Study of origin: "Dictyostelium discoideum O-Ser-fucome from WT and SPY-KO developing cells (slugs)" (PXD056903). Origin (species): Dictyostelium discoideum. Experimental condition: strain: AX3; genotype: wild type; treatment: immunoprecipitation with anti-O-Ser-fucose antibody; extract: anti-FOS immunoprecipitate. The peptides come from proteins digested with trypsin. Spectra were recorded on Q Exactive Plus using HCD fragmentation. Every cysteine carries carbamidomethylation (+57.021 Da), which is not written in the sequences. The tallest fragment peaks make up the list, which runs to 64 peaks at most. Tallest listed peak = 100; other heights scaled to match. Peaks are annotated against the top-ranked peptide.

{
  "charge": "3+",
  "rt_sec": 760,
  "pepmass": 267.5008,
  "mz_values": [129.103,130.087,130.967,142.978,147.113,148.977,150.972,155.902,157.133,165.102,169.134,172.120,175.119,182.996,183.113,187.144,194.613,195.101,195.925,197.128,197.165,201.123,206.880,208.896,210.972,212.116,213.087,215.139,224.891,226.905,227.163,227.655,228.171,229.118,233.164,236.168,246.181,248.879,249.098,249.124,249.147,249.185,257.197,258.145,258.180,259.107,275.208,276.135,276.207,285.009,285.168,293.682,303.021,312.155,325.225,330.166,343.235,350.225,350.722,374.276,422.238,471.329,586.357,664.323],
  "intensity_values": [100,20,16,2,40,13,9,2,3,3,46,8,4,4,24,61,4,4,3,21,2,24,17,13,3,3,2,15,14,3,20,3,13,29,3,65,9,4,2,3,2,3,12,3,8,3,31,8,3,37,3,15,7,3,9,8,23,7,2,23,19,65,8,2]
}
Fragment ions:
129.103,y1-H2O
130.087,y1-NH3
147.113,y1
187.144,a2
197.128,b2-H2O
201.123,int. LD-CO
213.087,int. DP
215.139,b2
227.655,y4-NH3(2+)
228.171,int. VK
229.118,int. LD
236.168,y4(2+)
257.197,y2-H2O
258.180,y2-NH3
275.208,y2
285.168,y5-NH3(2+)
293.682,y5(2+)
312.155,b3-H2O
325.225,int. PVK
330.166,b3
350.225,y6(2+)
374.276,y3
471.329,y4
586.357,y5
Sequence: TLDPVKK (confidence 99%)
Mods: none
Chemical formula: C36H65N9O11
Precursor error: +0.3 ppm
Explained intensity: 62%
Bonds covered: 6 of 6
Source protein: Luminal-binding protein 2 (bip2, Q8T869)
Position in protein: 341-347
Order not shown by the fragments: none